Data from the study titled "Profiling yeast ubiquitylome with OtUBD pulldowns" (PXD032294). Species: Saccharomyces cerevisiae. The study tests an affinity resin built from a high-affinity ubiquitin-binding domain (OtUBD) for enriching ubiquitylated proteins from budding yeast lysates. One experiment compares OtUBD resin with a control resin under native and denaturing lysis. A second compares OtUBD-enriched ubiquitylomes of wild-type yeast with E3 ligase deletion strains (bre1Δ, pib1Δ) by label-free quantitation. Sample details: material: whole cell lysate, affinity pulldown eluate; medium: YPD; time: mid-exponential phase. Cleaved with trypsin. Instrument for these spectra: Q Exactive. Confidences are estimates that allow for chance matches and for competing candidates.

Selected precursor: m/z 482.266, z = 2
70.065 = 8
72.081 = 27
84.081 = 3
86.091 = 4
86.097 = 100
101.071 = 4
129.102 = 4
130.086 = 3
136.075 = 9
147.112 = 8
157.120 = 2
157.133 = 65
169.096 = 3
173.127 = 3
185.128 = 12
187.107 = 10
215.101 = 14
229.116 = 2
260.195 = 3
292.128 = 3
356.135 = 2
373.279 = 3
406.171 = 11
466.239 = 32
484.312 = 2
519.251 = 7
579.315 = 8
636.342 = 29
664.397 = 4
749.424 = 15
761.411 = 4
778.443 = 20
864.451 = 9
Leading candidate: VDLGIGAYR
Match probability: 99%
Share of listed intensity explained: 59%
Bond coverage: 5 of 8
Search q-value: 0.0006
From protein: Aspartate aminotransferase, cytoplasmic (AAT2, P23542)
Location: 33-41
Organism: Saccharomyces cerevisiae
Neutral mass: 962.517 Da
Order not shown by the fragments: G6-R9
What each peak is:
  72.08 imm(V)
  86.10 imm(L/I)
  136.08 imm(Y)
  187.11 a2
  215.10 b2
  229.12 internal-DL
  292.13 internal-GAY
  466.24 y4
  579.32 y5
  636.34 y6
  749.42 y7
  864.45 y8